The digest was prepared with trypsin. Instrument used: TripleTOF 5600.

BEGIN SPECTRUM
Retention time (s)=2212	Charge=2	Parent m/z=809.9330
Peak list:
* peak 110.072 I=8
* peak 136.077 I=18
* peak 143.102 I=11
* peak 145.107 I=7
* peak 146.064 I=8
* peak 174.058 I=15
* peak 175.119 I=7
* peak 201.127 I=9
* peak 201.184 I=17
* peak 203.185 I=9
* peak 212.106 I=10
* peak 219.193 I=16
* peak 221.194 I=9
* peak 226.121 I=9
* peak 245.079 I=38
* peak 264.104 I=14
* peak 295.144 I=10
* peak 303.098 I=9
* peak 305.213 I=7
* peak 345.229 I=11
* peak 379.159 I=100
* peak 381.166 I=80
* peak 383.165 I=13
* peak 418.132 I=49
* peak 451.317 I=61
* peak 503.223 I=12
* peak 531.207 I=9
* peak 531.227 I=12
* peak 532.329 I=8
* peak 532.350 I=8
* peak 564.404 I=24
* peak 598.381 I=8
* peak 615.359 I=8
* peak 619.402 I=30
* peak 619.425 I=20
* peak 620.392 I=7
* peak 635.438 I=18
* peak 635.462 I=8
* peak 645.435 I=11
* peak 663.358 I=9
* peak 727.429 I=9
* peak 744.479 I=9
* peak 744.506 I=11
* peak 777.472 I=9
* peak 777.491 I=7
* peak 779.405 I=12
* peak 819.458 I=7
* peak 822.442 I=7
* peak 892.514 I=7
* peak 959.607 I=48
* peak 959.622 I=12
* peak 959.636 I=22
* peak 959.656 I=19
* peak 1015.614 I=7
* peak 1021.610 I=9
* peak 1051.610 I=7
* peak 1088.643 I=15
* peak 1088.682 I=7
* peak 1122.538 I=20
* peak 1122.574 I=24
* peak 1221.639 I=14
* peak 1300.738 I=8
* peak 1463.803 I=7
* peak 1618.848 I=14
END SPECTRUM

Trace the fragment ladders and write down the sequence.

Precursor m/z 809.9330 at 2+ works out to 1617.851 Da neutral mass.

y series, read from the C-terminus, starting from water plus a proton (19.018):
y1 451.317: +432.299 = K(+304.21)
y2 564.404: +113.087 = L/I
y3 635.438: +71.034 = A
y ion 959.622: +324.184 = a stretch of undetermined residues
End of the y ladder to MH+: 659.24 = a stretch of undetermined residues

Beginning at a proton (1.007), read the b ions from the N-terminus:
b1 174.058: +173.051 = M with the terminal +42.01
b2 303.098: +129.040 = E
b3 418.132: +115.034 = D
b4 531.207: +113.075 = L/I

Across the two ladders, b 531.207 to the complement of y 959.622: 129.04 = E

From these steps alone: (ac)-MEDLE<gap 324.184>ALK(itraq8). L stands for leucine or isoleucine, which have the same mass.

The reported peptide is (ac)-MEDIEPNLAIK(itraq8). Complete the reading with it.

324.184 Da is PNL, whose residues add up to 324.180.
Total: 1617.859 Da calculated, 1617.851 Da from the precursor.

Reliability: 0.99
Assigned peaks:
ion	m/z
a1	146.064
b1	174.058
b2	303.098
cleaved tag	305.213
b3	418.132
y1	451.317
b4	531.207
y2	564.404
y3	635.438
y6	959.622
y7	1088.643